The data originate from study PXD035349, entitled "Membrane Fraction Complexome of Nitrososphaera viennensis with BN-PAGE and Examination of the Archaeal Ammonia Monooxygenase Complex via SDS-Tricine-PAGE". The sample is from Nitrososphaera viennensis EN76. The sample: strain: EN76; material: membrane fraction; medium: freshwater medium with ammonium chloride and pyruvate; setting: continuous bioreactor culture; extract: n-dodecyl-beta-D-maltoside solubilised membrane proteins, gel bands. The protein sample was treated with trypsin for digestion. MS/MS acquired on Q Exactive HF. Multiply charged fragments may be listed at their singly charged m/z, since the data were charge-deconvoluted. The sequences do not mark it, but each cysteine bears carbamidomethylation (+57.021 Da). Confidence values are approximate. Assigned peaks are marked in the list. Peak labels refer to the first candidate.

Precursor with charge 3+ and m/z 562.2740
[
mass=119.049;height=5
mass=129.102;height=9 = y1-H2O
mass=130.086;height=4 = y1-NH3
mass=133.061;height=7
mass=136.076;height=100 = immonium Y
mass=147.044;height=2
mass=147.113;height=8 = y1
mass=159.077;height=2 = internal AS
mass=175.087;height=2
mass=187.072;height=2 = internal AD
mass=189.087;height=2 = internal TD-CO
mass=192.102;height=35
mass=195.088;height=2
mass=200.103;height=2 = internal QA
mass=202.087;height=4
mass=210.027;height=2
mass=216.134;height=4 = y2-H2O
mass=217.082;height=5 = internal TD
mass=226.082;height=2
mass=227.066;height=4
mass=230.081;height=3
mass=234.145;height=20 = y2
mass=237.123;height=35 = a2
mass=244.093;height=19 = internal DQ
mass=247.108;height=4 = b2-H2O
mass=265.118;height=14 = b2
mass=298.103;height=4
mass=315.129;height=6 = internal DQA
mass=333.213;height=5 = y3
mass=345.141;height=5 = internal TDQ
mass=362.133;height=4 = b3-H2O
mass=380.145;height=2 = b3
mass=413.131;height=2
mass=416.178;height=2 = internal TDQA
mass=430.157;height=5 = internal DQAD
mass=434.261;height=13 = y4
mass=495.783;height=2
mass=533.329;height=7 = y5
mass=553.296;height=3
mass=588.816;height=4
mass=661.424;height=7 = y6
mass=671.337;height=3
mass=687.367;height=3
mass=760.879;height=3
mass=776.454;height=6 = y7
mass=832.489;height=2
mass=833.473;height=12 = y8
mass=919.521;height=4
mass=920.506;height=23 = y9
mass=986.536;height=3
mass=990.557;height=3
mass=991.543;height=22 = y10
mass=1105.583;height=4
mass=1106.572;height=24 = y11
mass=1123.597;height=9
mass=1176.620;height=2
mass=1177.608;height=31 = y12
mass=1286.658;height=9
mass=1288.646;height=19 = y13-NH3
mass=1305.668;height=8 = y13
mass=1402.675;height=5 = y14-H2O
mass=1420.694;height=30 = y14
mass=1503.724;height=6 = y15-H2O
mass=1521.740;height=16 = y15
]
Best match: YTDQADASGN(+0.98)KVTVSK
Chance of being right: 60%
Lower-ranked matches: YTDQ(+0.98)ADASGNKVTVSK (30%); YTDQADASGNKVTVSK as its M+1 isotope (10%)
From protein: Uncharacterized protein (NVIE_016740, A0A060HS03); Organism: Nitrososphaera viennensis; Observed mass: 1683.800 Da